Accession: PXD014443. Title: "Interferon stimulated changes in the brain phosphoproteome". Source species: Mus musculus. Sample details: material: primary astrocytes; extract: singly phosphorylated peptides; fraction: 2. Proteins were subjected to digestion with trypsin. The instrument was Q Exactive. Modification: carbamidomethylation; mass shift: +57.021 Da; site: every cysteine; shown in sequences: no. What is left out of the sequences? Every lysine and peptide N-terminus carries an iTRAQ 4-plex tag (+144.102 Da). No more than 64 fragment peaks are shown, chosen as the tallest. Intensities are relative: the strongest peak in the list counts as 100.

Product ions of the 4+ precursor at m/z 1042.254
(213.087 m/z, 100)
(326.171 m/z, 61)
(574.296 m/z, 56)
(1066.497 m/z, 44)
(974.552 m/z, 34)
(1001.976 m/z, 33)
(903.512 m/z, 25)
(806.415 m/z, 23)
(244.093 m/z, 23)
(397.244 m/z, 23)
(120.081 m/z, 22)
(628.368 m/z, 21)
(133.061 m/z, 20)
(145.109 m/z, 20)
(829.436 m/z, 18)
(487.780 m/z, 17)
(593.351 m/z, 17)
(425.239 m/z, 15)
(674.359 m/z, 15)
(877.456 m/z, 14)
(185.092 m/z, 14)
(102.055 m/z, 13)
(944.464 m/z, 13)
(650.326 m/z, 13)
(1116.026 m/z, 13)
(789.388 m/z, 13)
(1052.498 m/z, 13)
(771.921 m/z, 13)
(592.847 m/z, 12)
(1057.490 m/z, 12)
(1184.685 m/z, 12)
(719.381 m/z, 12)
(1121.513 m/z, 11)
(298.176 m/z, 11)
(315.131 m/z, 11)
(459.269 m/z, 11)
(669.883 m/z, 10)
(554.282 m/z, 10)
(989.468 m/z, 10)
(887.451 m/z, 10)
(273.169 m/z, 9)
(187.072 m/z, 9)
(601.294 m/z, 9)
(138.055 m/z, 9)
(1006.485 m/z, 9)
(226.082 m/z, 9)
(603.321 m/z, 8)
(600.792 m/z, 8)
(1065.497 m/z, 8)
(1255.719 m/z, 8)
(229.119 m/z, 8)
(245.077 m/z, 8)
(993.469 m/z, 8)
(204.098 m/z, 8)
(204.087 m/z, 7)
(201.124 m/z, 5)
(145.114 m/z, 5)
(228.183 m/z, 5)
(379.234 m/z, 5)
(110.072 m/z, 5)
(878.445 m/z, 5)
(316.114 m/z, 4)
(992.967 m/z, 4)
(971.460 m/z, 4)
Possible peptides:
1) QSVDGKAPLATGEDDDDEVPDLVENFDEASKNEAN 0.90
PTMs: only the fixed ones
Chemical formula: C166[13C]9H273N44[15N]3O70
Intensity explained: 85%
Bond coverage: 20 of 34
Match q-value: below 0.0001
From protein: Transcription factor BTF3 (Btf3, Q64152)
Observed mass: 4164.987 Da
Order not fixed by the main ion series: S2-V3, G5-K6, P8-L9, T11-E13, P20-F26, K31-E33
Annotation:
| m/z | ion |
|---|---|
| 213.087 | int PD |
| 326.171 | int EVP |
| 574.296 | b4 |
| 1066.497 | b18(2+) |
| 974.552 | b7 |
| 1001.976 | b17(2+) |
| 903.512 | b6 |
| 806.415 | y6 |
| 244.093 | int EN |
| 120.081 | imm(F) |
| 628.368 | b10(2+) |
| 133.061 | y1 |
| 145.109 | cleaved tag |
| 829.436 | b14(2+) |
| 487.780 | b7(2+) |
| 593.351 | b9(2+) iso1 |
| 425.239 | int VPDL |
| 877.456 | y7 |
| 185.092 | int PD-28 |
| 102.055 | imm(E) |
| 944.464 | b16(2+) |
| 1116.026 | b19(2+) |
| 789.388 | y6-17 |
| 771.921 | b13(2+) |
| 592.847 | b9(2+) |
| 1057.490 | b18-18(2+) |
| 1184.685 | b9 |
| 719.381 | y5 |
| 1121.513 | y9 |
| 315.131 | y3-18 |
| 459.269 | b3 |
| 669.883 | b11-18(2+) |
| 554.282 | int PDLVE |
| 989.468 | y8-17 |
| 273.169 | b1 |
| 187.072 | y2-17 |
| 1006.485 | y8 |
| 226.082 | int EN-18 |
| 603.321 | int SKNE |
| 1255.719 | b10 |
| 229.119 | int EV |
| 245.077 | int ED |
| 993.469 | b17-17(2+) |
| 204.098 | y2 |
| 201.124 | int EV-28 |
| 878.445 | b15-17(2+) |
| 316.114 | y3-17 |
| 992.967 | b17-18(2+) |